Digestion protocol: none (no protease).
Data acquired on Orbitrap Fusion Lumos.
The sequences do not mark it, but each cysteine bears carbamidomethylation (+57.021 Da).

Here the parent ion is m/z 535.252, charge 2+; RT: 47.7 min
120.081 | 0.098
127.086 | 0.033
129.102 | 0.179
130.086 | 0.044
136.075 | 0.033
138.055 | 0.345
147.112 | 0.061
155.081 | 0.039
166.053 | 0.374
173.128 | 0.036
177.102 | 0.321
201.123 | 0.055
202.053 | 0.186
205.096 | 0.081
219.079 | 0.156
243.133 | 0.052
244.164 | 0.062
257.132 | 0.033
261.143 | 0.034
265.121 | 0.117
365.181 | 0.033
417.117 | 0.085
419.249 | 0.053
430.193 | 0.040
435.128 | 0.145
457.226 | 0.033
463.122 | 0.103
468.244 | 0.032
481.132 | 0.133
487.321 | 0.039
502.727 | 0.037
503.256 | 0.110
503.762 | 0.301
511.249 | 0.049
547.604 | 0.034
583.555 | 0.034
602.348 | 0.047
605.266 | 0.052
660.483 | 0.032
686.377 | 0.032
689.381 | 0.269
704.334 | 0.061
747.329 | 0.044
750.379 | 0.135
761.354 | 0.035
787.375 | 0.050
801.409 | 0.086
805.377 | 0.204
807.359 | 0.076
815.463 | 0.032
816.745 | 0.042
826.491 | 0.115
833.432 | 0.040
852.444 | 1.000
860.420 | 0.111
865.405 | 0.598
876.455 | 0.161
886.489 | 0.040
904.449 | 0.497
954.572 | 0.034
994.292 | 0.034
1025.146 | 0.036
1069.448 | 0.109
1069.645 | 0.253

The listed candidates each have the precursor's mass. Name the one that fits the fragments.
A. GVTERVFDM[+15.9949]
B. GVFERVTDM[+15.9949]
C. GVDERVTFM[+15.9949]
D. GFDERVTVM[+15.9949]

The peptide is GFDERVTVM[+15.9949] (D). Tally of matched b and y ions: 2 for A, 2 for B, 2 for C and 9 for D.

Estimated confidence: very strong
Peak labels: 166.05 is y(1) +M[+15.9949], 265.12 is y(2) +V, 750.38 is y(6), 865.41 is y(7) +D, 205.10 is b(2) +GF, 605.27 is b(5) +DER, 704.33 is b(6) +V, 805.38 is b(7) +T, 904.45 is b(8) +V, 201.12 is y(2)-64, 686.38 is y(6)-64, 801.41 is y(7)-64, 787.38 is b(7)-18, 177.10 is a(2), 876.46 is a(8), 120.08 is imm. F